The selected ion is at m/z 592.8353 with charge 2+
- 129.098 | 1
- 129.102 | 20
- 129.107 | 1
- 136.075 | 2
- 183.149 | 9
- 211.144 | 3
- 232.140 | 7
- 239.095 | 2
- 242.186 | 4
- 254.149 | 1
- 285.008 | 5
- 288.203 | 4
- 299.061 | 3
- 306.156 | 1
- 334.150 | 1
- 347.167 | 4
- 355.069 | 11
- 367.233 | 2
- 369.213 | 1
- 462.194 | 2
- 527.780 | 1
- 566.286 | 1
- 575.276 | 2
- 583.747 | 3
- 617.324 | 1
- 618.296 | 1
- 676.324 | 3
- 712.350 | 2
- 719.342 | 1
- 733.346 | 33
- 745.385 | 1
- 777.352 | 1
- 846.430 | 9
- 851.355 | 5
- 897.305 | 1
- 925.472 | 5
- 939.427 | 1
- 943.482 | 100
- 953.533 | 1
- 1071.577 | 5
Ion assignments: y2 at 232.140; y3 at 347.167; y4 at 462.194; y5 at 575.276; y6 at 676.324; y7 at 733.346; y8 at 846.430; y9 at 943.482; y10 at 1071.577; b2 at 242.186; b9 at 953.533; y9-H2O at 925.472; y10-NH3++ at 527.780; internal-PI-CO at 183.149; internal-PI at 211.144; internal-PIGT at 369.213
ID: IKPIGTLDDGR - firm, 99%
Mods: none; Calculated monoisotopic mass: 1183.6561 Da; Protein match: DegV domain-containing protein SAV1425 (SAV1425, P67370); Protein positions: 184-194; Organism: Staphylococcus aureus; Precursor neutral mass: 1183.656 Da; Stretches of unproven order: G10-R11

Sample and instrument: Species sampled: Staphylococcus aureus. Experimental condition: extract: insoluble protein fraction, trypsin digest. enzyme=trypsin. The peptides were measured on Q Exactive.